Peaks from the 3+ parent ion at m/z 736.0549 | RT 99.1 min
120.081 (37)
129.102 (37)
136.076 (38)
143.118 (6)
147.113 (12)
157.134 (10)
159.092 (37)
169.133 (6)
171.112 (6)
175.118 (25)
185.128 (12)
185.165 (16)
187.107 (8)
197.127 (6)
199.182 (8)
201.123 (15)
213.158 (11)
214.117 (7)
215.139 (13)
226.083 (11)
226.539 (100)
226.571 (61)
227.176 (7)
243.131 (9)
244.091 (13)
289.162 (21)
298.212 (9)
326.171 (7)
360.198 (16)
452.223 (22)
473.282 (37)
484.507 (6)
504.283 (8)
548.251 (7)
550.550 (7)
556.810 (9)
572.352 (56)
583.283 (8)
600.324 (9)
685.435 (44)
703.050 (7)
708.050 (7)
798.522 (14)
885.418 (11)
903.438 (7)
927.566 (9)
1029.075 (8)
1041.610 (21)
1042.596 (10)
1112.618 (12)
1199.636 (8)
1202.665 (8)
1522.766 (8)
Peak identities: y1+ 175.118, y3+ 289.162, y4+ 360.198, y5+ 473.282, y6+ 572.352, y7+ 685.435, y8+ 798.522, y9+ 927.566, y10+ 1041.610, b2+ 243.131, b9+ 903.438, b5-H2O+ 583.283, b9-H2O+ 885.418, a2+ 215.139, internal-IA-CO 157.134, internal-IA 185.128, internal-IV-CO 185.165, internal-LI-CO 199.182, internal-IV 213.158, internal-VN 214.117, internal-NE-H2O 226.083, internal-LI 227.176, internal-NE 244.091, imm(Y) 136.076, imm(W) 159.092
Proposed peptides:
* ELWTAGTGSYVNELIVIAGGR, 0.99
PTMs: none
Mass error: -0.1 ppm
Intensity explained: 51%
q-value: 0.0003
Observed mass: 2205.143 Da
Stretches of unproven order: E1-L2, W3-S9, Y10-V11

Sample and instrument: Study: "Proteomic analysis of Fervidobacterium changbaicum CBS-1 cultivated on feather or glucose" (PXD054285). Sample organism: Fervidobacterium changbaicum. Conditions of this sample: strain: CBS-1; genome: CP026721. Enzyme used for proteolysis: trypsin. The experiment used Orbitrap Exploris 480 as its mass spectrometer.